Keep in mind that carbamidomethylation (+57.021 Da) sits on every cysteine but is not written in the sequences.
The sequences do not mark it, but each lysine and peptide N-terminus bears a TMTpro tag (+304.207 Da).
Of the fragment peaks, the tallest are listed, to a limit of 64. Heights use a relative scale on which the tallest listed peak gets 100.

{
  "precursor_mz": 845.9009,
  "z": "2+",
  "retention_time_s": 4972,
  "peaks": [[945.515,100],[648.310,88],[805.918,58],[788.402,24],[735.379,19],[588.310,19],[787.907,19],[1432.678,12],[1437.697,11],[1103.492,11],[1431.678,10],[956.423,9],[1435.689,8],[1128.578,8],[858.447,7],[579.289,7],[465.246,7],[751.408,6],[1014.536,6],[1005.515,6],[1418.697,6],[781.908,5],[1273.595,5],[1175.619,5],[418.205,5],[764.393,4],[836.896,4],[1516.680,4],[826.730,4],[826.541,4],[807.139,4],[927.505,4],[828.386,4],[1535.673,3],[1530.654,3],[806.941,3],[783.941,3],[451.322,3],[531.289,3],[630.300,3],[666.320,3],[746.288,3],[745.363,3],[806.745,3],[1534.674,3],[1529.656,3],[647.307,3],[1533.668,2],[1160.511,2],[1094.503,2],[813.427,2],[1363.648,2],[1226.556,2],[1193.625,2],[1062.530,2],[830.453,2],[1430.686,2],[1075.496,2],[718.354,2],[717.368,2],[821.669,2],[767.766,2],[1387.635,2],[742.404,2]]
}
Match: CNS[+79.9663]PIFGINER
Estimated confidence: 0.99
Close rivals: -
Modifications: phosphorylation on S3 | Formula: C63[13C]7H113N18[15N]2O24PS | Precursor mass error: +0.1 ppm | Matched intensity: 61% | Cleavages seen: 9 of 10 | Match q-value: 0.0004 | Neutral mass: 1689.787 Da
Assigned peaks: 418.205: y3, 465.246: b1, 531.289: y4, 579.289: b2, 588.310: y5, 648.310: b3-H3PO4, 717.368: y6-H2O, 718.354: y6-NH3, 735.379: y6, 745.363: b4-H3PO4, 746.288: b3, 830.453: y7-H2O, 836.896: p-H2O(2+), 858.447: b5-H3PO4, 927.505: y8-H2O, 945.515: y8, 956.423: b5, 1005.515: b6-H3PO4, 1014.536: y9-H3PO4, 1062.530: b7-H3PO4, 1075.496: a6, 1094.503: y9-H2O, 1103.492: b6, 1128.578: y10-H3PO4, 1160.511: b7, 1175.619: b8-H3PO4, 1226.556: y10, 1273.595: b8, 1387.635: b9, 1418.697: b10-H3PO4, 1516.680: b10

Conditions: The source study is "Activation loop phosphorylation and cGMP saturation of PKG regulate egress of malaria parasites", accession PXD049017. The analysed material came from Plasmodium falciparum 3D7. Experimental condition: strain: 3D7; material: schizonts; treatment: compound 2 for 2 h then washout for 15 min; extract: phosphopeptides (SMOAC TiO2 and Fe-NTA), high pH reversed-phase fraction; tmt mix: PKG-GFP control, pkg T695A and pkg T695E lines (rapamycin treated), 3 biological x 2 technical replicates; fraction: 4. Proteolytic enzyme: trypsin. Spectra were recorded on Orbitrap Eclipse using CID fragmentation.